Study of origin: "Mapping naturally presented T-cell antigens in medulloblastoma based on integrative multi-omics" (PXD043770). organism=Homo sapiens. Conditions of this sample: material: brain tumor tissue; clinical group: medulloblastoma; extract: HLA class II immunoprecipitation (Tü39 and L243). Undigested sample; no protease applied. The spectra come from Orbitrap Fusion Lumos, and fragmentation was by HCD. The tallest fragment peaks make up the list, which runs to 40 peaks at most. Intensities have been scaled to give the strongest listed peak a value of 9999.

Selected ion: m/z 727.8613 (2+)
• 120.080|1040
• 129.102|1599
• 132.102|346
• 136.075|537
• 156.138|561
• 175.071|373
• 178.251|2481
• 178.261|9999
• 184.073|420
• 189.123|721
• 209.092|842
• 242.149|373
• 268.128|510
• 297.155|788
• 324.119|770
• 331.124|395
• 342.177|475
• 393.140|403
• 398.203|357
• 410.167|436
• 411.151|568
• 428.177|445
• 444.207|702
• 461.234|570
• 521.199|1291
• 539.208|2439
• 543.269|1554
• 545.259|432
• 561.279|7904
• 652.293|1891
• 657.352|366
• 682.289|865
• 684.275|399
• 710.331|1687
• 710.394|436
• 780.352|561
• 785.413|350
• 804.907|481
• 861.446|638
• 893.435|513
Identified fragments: 132.102 y1 +L | 189.123 y2 +G | 461.234 y5 +TGN | 209.092 b2 +[-17.0265]-QP | 324.119 b3 +D | 411.151 b4 +S | 539.208 b5 +Q | 652.293 b6 +L | 780.352 b7 +Q | 893.435 b8 +L | 342.177 y4-H2O | 444.207 y5-NH3 | 545.259 y6-NH3 | 657.352 y7-H2O | 785.413 y8-H2O | 393.140 b4-H2O | 521.199 b5-H2O | 331.124 int(DSQ) | 428.177 int(PDSQ)
Candidates, best first: {"[-17.0265]-QPDSQLQLTTGNGL": "secure, 99%"}
Mods: cyclisation to pyroglutamate on the N-terminus
Precursor error: +2.2 ppm
Share of listed intensity explained: 30%
Bonds covered: 10 of 13
Protein match: Alpha-1-antitrypsin (SERPINA1, P01009)
Residues: 129-142
Species: Homo sapiens